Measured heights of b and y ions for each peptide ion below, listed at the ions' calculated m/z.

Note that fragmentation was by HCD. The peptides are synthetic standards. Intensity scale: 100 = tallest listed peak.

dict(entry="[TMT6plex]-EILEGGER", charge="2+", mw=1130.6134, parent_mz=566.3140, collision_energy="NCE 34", mzs=np.array([175.119, 304.162, 359.213, 361.183, 418.204, 472.297, 547.247, 585.381, 660.331, 714.424, 771.445, 773.415, 828.466, 957.509]), intensities=np.array([100, 2, 53, 2, 71, 31, 7, 27, 11, 33, 8, 15, 11, 18]), ion=["y1", "y2", "b1", "y3", "y4", "b2", "y5", "b3", "y6", "b4", "b5", "y7", "b6", "b7"])

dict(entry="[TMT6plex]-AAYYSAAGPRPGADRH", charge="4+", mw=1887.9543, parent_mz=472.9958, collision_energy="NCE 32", mzs=np.array([156.077, 301.207, 302.495, 312.178, 321.502, 345.181, 372.244, 404.712, 453.239, 481.749, 517.268, 535.308, 552.786, 596.302, 652.316, 677.834, 698.371, 785.403, 856.440]), intensities=np.array([5, 4, 1, 9, 1, 2, 39, 3, 15, 56, 92, 100, 46, 69, 8, 5, 26, 11, 4]), ion=["y1", "b1", "y8(3+)", "y2", "y9(3+)", "y10(3+)", "b2", "y7(2+)", "y8(2+)", "y9(2+)", "y10(2+)", "b3", "y11(2+)", "y12(2+)", "y6", "y13(2+)", "b4", "b5", "b6"])

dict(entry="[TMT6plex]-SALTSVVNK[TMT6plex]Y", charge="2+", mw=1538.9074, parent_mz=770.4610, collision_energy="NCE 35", mzs=np.array([182.081, 317.202, 388.239, 501.323, 539.339, 602.371, 653.382, 679.924, 689.403, 752.450, 788.472, 851.519, 887.540, 938.551, 1001.583, 1039.599, 1152.683, 1223.720]), intensities=np.array([6, 74, 100, 95, 32, 49, 82, 34, 95, 56, 54, 20, 42, 27, 11, 33, 13, 7]), ion=["y1", "b1", "b2", "b3", "y2", "b4", "y3", "b9(2+)", "b5", "y4", "b6", "y5", "b7", "y6", "b8", "y7", "y8", "y9"])

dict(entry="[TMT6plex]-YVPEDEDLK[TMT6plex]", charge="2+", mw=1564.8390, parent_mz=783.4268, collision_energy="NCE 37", mzs=np.array([376.276, 393.234, 489.360, 492.302, 537.779, 604.387, 718.397, 733.429, 833.424, 848.456, 962.467, 977.499, 1074.552, 1077.494, 1173.620, 1190.578]), intensities=np.array([24, 100, 44, 55, 3, 8, 2, 12, 8, 6, 2, 3, 34, 8, 6, 1]), ion=["y1", "b1", "y2", "b2", "y7(2+)", "y3", "b4", "y4", "b5", "y5", "b6", "y6", "y7", "b7", "y8", "b8"])

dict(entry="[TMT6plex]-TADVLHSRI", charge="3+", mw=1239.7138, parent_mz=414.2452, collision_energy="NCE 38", mzs=np.array([256.651, 288.203, 313.193, 331.218, 375.235, 402.255, 477.266, 512.294, 517.282, 616.350, 625.378, 729.434]), intensities=np.array([14, 2, 2, 5, 18, 10, 3, 36, 100, 17, 7, 3]), ion=["y4(2+)", "y2", "y5(2+)", "b1", "y3", "b2", "b7(2+)", "y4", "b3", "b4", "y5", "b5"])